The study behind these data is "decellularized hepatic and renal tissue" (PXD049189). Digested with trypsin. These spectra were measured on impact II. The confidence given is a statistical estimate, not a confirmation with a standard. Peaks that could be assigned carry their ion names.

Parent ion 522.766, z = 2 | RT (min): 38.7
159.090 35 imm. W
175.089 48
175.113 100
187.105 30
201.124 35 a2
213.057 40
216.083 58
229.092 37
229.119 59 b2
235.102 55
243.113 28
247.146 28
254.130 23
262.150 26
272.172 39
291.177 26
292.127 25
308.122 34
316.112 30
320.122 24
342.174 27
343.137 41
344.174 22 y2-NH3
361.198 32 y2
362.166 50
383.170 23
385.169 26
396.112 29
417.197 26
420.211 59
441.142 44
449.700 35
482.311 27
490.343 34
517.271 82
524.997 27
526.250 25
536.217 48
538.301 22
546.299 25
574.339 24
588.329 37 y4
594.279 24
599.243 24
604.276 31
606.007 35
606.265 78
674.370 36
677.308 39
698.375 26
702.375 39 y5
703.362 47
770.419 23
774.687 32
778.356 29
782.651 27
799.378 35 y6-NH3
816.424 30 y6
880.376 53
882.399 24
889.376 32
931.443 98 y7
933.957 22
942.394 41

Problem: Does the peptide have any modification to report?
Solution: No, nothing to report.

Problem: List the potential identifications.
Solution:
1) LDNNNLWR [almost certain]

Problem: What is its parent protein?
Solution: Amine oxidase [flavin-containing] B (Maob, Q8BW75), residues 113 to 120.

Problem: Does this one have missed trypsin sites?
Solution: It has none.